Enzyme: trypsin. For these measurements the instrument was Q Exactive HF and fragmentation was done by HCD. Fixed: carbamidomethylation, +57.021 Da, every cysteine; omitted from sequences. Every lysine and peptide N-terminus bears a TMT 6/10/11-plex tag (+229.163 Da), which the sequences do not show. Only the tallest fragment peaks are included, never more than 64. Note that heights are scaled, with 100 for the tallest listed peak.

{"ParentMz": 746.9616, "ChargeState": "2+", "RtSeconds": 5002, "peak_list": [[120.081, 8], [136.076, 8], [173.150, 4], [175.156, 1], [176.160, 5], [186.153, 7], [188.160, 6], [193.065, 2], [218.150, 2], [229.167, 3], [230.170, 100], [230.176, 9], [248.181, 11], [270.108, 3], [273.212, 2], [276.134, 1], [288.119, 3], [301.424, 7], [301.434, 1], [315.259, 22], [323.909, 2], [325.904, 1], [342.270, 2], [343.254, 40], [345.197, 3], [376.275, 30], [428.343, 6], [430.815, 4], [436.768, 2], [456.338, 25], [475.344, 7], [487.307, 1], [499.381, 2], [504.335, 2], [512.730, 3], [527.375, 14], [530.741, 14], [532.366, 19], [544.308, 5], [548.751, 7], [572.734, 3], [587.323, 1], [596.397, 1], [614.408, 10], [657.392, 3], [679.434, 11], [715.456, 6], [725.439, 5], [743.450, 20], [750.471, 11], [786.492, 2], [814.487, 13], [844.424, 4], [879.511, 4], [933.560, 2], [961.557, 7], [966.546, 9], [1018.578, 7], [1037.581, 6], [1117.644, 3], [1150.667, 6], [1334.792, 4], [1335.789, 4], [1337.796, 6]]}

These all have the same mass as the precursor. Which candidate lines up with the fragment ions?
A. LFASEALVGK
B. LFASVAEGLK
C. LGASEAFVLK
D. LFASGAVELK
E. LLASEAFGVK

LLASEAFGVK, candidate E.

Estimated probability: 99%
Fragment assignments: 120.081 = imm. F | 230.170 = cleaved tag | 270.108 = int(ASE-H2O) | 276.134 = int(AFG) | 288.119 = int(ASE) | 315.259 = a_1 | 343.254 = b_1 | 376.275 = y_1 | 428.343 = a_2 | 456.338 = b_2 | 475.344 = y_2 | 499.381 = a_3 | 527.375 = b_3 | 532.366 = y_3 | 596.397 = b_4-H2O | 614.408 = b_4 | 679.434 = y_4 | 715.456 = a_5 | 725.439 = b_5-H2O | 743.450 = b_5 | 750.471 = y_5 | 786.492 = a_6 | 814.487 = b_6 | 879.511 = y_6 | 933.560 = a_7 | 961.557 = b_7 | 966.546 = y_7 | 1018.578 = b_8 | 1037.581 = y_8 | 1117.644 = b_9 | 1150.667 = y_9